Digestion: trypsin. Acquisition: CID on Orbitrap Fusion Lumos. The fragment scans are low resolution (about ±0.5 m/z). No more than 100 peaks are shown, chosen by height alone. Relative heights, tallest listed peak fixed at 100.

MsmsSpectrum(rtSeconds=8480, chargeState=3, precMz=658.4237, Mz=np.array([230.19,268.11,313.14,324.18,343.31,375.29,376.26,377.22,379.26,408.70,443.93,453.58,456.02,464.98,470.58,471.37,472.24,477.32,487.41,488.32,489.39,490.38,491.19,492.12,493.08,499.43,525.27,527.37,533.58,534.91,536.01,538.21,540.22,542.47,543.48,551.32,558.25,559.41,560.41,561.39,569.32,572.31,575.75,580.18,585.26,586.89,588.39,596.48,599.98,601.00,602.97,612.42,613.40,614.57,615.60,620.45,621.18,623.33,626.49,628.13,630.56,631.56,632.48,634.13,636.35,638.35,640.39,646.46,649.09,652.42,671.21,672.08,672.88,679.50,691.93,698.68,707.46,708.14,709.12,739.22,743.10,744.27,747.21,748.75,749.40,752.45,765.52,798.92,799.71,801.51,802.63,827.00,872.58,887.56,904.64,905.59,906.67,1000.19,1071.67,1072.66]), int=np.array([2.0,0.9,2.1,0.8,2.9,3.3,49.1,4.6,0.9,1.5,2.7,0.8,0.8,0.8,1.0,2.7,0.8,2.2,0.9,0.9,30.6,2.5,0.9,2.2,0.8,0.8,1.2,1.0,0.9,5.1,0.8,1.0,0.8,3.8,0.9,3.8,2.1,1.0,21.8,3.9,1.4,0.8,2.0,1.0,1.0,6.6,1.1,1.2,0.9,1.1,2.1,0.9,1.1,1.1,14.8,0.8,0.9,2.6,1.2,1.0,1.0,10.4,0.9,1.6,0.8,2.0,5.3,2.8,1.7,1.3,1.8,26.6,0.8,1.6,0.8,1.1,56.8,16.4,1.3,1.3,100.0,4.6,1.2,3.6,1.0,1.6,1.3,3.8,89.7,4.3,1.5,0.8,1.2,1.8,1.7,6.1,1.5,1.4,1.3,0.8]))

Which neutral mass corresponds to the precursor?
1972.249 Da. Working: subtract the proton mass 1.00728 from the m/z, then multiply by 3.

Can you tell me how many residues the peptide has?
Residues: 16.

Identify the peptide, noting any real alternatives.
[TMT6plex]-LPPPLSAPVAGLAALK[TMT6plex]
Confidence: near certain
Runners-up: none found

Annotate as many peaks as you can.
343.31 is b1+, 376.26 is y1+, 377.22 is y1+ 13C, 471.37 is y2-H2O+, 472.24 is y2-H2O+ 13C, 489.39 is y2+, 490.38 is y2+ 13C, 534.91 is y9++, 551.32 is b9++, 560.41 is y3+, 561.39 is y3+ 13C, 586.89 is b10++, 615.60 is b11++, 631.56 is y4+, 632.48 is y4+ 13C, 672.08 is b12++, 707.46 is b13++, 743.10 is b14++, 799.71 is b15++, 801.51 is y6+, 802.63 is y6+ 13C, 905.59 is b7+, 906.67 is b7+ 13C